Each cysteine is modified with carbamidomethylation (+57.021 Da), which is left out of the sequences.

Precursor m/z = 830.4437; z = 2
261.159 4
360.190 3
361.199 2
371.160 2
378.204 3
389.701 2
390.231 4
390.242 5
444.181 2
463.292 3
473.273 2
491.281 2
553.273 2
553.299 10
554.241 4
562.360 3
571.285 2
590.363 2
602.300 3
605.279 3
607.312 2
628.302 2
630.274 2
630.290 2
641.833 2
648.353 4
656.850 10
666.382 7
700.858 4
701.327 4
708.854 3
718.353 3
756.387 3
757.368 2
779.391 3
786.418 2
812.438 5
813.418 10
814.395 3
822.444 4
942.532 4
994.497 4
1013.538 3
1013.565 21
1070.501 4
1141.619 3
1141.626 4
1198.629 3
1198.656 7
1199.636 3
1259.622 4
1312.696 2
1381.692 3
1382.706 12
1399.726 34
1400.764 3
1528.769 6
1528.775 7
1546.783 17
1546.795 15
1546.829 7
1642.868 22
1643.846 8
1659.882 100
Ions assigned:
m/z 390.23: y_3
m/z 553.30: y_4
m/z 666.38: y_5
m/z 942.53: y_7
m/z 1013.57: y_8
m/z 1141.63: y_9
m/z 1198.66: y_10
m/z 1312.70: y_11
m/z 656.85: y_11++
m/z 1399.73: y_12
m/z 1546.80: y_13
m/z 261.16: b_2
m/z 718.35: b_7
m/z 994.50: b_9
m/z 1382.71: y_12-NH3
m/z 1528.78: y_13-H2O
m/z 630.29: b_6-NH3
m/z 701.33: b_7-NH3
m/z 813.42: b_8-H2O
m/z 1659.88: precursor
m/z 390.24: int IYL
ID: LFSNGQAIYLYDKK, 99%
Modifications: none
Formula: C78H118N18O22
Share of listed intensity explained: 61%
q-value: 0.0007
Precursor neutral mass: 1658.873 Da
Termini: one end was not made by the enzyme
Residues whose order the peaks leave open: I8-Y9, D12-K14

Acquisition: The analysed material came from Chryseobacterium nematophagum. Sample conditions: material: culture supernatant (secreted proteins); genotype: wild type; time: overnight culture; extract: TCA precipitation. The digesting enzyme was trypsin. Spectra were acquired on timsTOF HT.